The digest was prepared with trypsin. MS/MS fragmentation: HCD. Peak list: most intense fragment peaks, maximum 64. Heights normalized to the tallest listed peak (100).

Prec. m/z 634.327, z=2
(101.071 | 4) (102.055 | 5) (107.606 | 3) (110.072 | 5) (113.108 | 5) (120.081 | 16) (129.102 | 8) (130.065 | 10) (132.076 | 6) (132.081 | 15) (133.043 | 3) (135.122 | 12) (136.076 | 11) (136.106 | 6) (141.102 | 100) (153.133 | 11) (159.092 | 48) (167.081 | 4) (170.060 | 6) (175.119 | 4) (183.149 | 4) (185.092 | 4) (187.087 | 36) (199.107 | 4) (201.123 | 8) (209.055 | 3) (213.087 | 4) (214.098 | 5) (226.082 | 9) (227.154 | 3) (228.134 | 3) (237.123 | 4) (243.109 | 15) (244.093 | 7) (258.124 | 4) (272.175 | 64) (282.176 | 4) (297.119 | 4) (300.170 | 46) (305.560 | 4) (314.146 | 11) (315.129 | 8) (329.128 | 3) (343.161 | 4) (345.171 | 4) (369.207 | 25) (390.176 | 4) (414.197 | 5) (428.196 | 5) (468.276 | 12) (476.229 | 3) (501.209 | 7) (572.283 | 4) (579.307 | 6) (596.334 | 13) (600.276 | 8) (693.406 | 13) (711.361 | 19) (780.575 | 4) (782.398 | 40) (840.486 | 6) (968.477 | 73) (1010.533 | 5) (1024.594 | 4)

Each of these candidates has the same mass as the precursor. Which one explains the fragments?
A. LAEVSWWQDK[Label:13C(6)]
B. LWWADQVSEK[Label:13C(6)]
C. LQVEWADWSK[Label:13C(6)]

Choose B, LWWADQVSEK[Label:13C(6)]. b and y ions matched: 2 for A, 9 for B and 1 for C.

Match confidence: 0.99
Annotation: {"Imm-Q": 101.071, "Imm-E": 102.055, "y1-H2O": 135.122, "y1-NH3": 136.106, "y1": 153.133, "Imm-W": 159.092, "internal-QV": 228.134, "internal-DQ": 244.093, "internal-WA": 258.124, "a2": 272.175, "y2": 282.176, "b2": 300.170, "internal-ADQ": 315.129, "internal-DQV": 343.161, "y3": 369.207, "internal-ADQV": 414.197, "y4": 468.276, "y8-NH3 2+": 476.229, "internal-WADQ": 501.209, "y5-NH3": 579.307, "y5": 596.334, "y6": 711.361, "y7": 782.398, "y8": 968.477}